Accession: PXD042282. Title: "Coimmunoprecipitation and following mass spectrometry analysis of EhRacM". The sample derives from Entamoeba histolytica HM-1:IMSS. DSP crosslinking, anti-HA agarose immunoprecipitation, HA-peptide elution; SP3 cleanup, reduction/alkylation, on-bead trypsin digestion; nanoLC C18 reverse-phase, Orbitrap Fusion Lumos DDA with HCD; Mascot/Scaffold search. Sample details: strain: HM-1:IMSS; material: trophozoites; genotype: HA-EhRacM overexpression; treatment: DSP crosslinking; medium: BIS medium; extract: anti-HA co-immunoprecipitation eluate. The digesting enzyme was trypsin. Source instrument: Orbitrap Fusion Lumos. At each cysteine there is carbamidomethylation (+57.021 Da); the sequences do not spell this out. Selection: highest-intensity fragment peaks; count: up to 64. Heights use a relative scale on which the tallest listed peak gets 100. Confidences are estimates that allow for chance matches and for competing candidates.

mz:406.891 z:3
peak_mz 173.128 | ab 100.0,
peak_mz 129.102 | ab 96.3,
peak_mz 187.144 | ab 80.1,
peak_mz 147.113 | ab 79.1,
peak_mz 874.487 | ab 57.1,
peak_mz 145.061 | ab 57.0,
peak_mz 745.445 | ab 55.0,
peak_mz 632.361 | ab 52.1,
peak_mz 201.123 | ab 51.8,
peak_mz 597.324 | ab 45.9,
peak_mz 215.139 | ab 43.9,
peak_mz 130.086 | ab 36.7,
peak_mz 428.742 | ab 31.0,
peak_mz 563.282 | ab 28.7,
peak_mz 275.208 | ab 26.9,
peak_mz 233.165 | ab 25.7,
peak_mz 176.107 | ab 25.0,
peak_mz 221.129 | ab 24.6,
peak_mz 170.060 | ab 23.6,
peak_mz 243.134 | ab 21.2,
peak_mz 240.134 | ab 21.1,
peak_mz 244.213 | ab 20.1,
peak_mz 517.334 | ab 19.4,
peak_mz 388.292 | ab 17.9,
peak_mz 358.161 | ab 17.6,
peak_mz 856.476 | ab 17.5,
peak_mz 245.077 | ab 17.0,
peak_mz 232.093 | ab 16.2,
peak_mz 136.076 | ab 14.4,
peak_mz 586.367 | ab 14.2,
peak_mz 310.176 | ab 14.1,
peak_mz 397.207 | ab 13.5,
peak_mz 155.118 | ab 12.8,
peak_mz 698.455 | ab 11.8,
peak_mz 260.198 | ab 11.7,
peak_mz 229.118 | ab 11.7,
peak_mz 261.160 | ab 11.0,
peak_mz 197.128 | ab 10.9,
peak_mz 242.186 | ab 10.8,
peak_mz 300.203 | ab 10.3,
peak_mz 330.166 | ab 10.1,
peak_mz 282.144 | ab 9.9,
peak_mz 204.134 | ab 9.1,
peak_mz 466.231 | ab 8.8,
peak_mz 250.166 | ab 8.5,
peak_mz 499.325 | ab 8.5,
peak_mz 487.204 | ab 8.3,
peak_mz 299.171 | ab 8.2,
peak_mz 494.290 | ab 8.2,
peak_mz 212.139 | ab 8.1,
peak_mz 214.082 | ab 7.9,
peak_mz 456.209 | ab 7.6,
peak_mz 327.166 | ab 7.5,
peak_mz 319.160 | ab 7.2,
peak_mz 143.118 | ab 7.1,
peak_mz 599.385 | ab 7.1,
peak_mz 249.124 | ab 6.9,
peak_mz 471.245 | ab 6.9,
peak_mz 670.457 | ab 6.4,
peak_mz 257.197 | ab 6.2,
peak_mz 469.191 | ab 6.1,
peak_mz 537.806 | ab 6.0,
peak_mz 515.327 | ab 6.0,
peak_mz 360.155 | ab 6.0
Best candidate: SGSLELDELKK
P(correct): 99%
Modified residues: none | Chemical formula: C52H91N13O20 | Theoretical neutral mass: 1217.6503 Da | Explained intensity: 46% | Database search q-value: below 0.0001 | Protein: Grainin 1 (EHI_167300, C4MAF9)
Annotation:
147.11: y1
275.21: y2
388.29: y3
517.33: y4
632.36: y5
745.45: y6
874.49: y7
494.29: y8++
537.81: y9++
145.06: b2
232.09: b3
129.10: y1-H2O
130.09: y1-NH3
257.20: y2-H2O
499.33: y4-H2O
250.17: y4-H2O++
856.48: y7-H2O
428.74: y7-H2O++
214.08: b3-H2O
327.17: b4-H2O
456.21: b5-H2O
330.17: int. SLE
358.16: int. ELD
471.25: int. LELD
487.20: int. ELDE